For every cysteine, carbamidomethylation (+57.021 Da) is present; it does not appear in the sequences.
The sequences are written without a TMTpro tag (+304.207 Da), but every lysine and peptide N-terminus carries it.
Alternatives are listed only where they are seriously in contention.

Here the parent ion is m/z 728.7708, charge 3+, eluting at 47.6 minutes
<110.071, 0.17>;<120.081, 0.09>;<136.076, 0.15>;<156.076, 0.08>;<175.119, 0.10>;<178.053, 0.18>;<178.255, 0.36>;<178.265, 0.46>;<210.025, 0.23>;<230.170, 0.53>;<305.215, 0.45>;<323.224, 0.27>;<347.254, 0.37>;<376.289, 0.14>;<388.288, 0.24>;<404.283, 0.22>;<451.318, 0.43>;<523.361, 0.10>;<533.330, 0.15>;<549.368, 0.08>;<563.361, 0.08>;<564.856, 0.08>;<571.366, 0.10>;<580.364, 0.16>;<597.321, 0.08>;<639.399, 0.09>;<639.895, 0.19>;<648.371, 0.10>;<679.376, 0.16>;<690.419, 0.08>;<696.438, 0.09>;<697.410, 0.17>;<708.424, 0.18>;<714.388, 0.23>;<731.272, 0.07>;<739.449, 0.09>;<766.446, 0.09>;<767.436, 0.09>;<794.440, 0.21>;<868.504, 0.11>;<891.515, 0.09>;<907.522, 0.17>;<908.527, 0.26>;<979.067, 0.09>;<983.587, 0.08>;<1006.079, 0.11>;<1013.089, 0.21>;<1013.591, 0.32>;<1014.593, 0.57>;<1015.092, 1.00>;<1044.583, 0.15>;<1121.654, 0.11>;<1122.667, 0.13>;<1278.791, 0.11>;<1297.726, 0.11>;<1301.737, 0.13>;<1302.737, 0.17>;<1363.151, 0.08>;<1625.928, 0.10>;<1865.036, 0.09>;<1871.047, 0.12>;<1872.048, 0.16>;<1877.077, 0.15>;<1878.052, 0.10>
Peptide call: VENFIHKQEK
Reliability: 0.99
Other contenders: none close
PTMs: only the fixed ones | Precursor mass error: +1.0 ppm | Matched intensity: 23% | Bonds covered: 8 of 9 | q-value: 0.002 | Precursor neutral mass: 2183.291 Da
Annotated peaks: whole tag 305.215, y1 451.318, b1 404.283, b4 794.440, y3 708.424, H immonium 110.071, b5 907.522, y2 580.364, b2 533.330, b6 1044.583, a1 376.289, a4 766.446, y5++ 639.399, F immonium 120.081, y3-H2O 690.419

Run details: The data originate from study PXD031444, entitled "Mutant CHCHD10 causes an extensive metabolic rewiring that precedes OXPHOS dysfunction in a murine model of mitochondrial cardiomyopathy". Sample origin: Mus musculus. Sample details: material: heart. Digestion was done with trypsin. Precursors were fragmented using HCD; instrument: Orbitrap Fusion Lumos.